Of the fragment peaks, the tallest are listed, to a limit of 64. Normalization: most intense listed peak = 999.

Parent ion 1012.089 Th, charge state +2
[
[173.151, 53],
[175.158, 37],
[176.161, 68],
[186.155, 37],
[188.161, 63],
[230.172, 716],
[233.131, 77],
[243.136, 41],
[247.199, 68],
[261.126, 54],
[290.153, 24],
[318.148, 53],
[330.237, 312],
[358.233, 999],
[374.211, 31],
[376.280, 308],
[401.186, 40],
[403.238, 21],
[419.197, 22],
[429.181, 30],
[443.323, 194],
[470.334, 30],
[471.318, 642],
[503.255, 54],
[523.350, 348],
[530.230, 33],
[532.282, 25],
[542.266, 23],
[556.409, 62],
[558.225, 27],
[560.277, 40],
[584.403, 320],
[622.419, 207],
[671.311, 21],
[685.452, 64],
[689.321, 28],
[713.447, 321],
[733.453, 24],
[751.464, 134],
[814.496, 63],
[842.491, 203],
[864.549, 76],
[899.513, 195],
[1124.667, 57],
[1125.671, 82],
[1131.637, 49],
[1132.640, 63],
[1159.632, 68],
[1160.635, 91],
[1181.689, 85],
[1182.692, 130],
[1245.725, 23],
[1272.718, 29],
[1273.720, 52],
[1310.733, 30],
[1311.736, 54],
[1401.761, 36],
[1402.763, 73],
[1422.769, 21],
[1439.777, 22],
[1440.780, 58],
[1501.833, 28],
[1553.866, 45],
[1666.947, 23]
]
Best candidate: (tmt)-QIIEEGPYLEVFK(tmt)
Match confidence: almost certain
Alternative assignments: none
Mods: a TMT 6/10/11-plex tag on the N-terminus and a TMT 6/10/11-plex tag on K13
Formula: C90[13C]8H153N17[15N]2O26
Matched intensity: 83%
Bond coverage: 11 of 12
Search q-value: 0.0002
Source protein: Chaperone protein HtpG (htpG, Q24VT7)
Taxon: Desulfitobacterium hafniense
Order taken from the database: P7-Y8
Peak identities:
376.28	y1 +K(tmt)
523.35	y2 +F
622.42	y3 +V
751.46	y4 +E
864.55	y5 +L
1124.67	y7 +PY
1181.69	y8 +G
1310.73	y9 +E
1439.78	y10 +E
358.23	b1 +(tmt)-Q
471.32	b2 +I
584.40	b3 +I
713.45	b4 +E
842.49	b5 +E
899.51	b6 +G
1159.63	b8 +PY
1272.72	b9 +L
1401.76	b10 +E
733.45	y4-H2O
330.24	a1
443.32	a2
556.41	a3
685.45	a4
814.50	a5
1131.64	a8
233.13	int(PY-CO)
243.14	int(IE)
261.13	int(PY)
318.15	int(GPY)
374.21	int(PYL)
503.26	int(PYLE)
230.17	whole tag
1132.64	a8 13C
1160.64	b8 13C

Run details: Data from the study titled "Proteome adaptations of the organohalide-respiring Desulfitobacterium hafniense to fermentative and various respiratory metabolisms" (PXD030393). The biological material was derived from Desulfitobacterium hafniense DCB-2. Digestion was done with trypsin. Fragmentation was carried out by HCD, with Orbitrap Fusion Lumos as the instrument.